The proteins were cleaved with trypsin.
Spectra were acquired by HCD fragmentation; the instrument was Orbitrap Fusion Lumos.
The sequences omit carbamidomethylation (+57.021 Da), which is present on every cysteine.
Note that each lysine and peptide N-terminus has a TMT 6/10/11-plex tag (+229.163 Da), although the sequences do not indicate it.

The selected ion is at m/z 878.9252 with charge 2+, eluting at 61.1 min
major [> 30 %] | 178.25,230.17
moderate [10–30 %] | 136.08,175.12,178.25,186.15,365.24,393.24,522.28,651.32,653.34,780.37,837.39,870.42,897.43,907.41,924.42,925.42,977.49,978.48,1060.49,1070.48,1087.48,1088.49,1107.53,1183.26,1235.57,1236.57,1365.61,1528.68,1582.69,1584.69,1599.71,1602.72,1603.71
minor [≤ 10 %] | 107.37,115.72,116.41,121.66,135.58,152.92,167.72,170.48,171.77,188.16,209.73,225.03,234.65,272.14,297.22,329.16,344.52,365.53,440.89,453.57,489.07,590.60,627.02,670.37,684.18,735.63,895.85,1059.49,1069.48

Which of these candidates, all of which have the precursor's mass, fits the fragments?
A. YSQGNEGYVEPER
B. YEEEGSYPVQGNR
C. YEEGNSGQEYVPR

YEEEGSYPVQGNR, labeled B. The counts of b and y ions that match are 3 for A, 11 for B and 6 for C.

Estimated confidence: 99%
What each peak is: 136.08 immonium Y | 175.12 y1 | 230.17 cleaved tag | 272.14 y2-NH3 | 329.16 y3-NH3 | 365.24 a1 | 393.24 b1 | 522.28 b2 | 651.32 b3 | 653.34 y6-NH3 | 670.37 y6 | 780.37 b4 | 837.39 b5 | 870.42 precursor-NH3(2+) | 924.42 b6 | 925.42 b6 13C | 977.49 y9 | 1059.49 a7 | 1060.49 a7 13C | 1069.48 b7-H2O | 1087.48 b7 | 1235.57 y11 | 1236.57 y11 13C